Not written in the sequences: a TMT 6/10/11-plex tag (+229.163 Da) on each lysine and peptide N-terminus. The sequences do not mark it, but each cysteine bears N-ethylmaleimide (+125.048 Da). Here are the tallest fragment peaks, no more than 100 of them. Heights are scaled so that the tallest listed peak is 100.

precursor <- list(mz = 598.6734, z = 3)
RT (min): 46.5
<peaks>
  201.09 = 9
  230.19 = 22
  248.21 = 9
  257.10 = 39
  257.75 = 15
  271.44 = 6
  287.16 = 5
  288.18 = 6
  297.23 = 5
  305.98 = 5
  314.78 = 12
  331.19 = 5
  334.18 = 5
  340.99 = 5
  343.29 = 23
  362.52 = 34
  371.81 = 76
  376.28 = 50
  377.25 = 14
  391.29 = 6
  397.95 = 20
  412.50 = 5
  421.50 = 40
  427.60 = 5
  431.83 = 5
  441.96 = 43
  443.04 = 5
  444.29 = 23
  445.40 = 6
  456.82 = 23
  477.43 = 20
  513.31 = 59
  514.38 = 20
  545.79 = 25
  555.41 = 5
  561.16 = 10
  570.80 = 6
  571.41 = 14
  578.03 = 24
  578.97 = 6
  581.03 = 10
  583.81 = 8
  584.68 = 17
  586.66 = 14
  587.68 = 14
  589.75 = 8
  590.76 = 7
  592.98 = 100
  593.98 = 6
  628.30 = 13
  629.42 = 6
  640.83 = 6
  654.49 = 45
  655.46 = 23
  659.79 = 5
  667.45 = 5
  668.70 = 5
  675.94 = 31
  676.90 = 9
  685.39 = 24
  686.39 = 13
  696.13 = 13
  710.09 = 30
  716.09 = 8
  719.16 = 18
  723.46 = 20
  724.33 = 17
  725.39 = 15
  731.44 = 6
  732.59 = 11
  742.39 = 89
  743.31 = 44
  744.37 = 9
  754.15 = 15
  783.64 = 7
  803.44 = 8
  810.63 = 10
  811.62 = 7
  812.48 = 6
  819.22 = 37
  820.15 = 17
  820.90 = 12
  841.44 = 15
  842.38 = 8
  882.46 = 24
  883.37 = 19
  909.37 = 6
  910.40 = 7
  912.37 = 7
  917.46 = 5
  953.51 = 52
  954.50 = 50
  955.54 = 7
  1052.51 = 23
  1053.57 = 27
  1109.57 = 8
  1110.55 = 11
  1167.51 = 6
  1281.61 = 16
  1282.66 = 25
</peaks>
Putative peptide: TLPLCAVGGDHK
Estimated confidence: 99%
Mods: only the fixed ones; Chemical formula: C74[13C]8H134N18[15N]2O22S; Intensity explained: 59%; Bond coverage: 10 of 11; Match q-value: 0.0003; Organism: Mus musculus; Order taken from the database: P3-L4
Fragment ions:
257.10: y2^2
314.78: y3^2
331.19: b1
343.29: y4^2
371.81: y5^2
376.28: y1
377.25: y1 M+1
421.50: y6^2
441.96: b5^2
444.29: b2
445.40: b2 M+1
456.82: y7^2
477.43: b6^2
513.31: y2
514.38: y2 M+1
555.41: b8^2
570.80: y8^2
583.81: b9^2
592.98: precursor-H2O^3
628.30: y3
629.42: y3 M+1
654.49: b4
655.46: b4 M+1
675.94: y10^2
685.39: y4
686.39: y4 M+1
710.09: b11^2
732.59: y11^2
742.39: y5
743.31: y5 M+1
841.44: y6
842.38: y6 M+1
882.46: b5
912.37: y7
953.51: b6
1052.51: b7
1109.57: b8
1281.61: b10

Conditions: Taxonomy: Mus musculus. The sample was digested using trypsin. Fragmentation by CID; spectra measured on LTQ Orbitrap Velos. Fragments were measured at unit resolution, so match them within 0.5 m/z.